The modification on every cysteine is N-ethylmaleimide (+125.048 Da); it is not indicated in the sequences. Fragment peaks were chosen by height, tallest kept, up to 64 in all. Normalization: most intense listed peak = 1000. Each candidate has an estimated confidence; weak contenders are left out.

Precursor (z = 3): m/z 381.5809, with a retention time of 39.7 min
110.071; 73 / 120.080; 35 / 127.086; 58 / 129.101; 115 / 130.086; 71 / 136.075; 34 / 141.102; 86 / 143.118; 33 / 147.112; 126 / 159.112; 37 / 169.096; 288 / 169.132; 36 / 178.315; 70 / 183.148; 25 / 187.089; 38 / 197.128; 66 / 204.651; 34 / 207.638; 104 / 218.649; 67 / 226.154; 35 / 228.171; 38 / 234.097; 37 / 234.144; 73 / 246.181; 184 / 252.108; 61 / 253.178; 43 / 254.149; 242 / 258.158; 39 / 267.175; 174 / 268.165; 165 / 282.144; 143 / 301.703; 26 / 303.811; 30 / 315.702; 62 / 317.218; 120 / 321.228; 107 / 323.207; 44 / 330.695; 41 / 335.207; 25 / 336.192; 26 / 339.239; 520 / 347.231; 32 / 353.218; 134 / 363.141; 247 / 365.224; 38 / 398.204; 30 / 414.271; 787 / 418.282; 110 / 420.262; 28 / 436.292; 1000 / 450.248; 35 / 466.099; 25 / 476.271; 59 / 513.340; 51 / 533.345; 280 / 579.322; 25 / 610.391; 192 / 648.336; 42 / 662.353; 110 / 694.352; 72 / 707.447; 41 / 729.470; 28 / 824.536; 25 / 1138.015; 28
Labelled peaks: y1 +K at 147.112, y2 +V at 246.181, y3 +A at 317.218, y3 2+ at 159.112, y4 +P at 414.271, y4 2+ at 207.638, y5 +V at 513.340, y6 +P at 610.391, y7 +P at 707.447, b2 +KP at 226.154, b3 +L at 339.239, b4 +P at 436.292, b4 2+ at 218.649, b5 +P at 533.345, b5 2+ at 267.175, b6 2+ +P at 315.702, b7 +V at 729.470, y1-H2O at 129.101, y1-NH3 at 130.086, y2-H2O at 228.171, b3-H2O at 321.228, b4-H2O at 418.282, internal PA-CO at 141.102, internal PA at 169.096, internal PV-CO at 169.132, internal PV at 197.128, internal VPA at 268.165
Interpretation: KPLPPPVPAVK, probability 99%
Mods: none | Elemental formula: C56H95N13O12 | Matched intensity: 69% | Backbone bonds with an ion: 9 of 10 | Precursor neutral mass: 1141.721 Da | Residues the ladder does not order: K1-P2

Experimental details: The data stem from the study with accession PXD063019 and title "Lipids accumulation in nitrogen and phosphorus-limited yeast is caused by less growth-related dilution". Organisms in this study: Yarrowia lipolytica and Rhodotorula toruloides. Conditions of this sample: strain: IFO0880; material: cells; method: label-free data-dependent acquisition, Orbitrap Fusion Lumos. The protease used was trypsin. MS2 fragmentation method: HCD.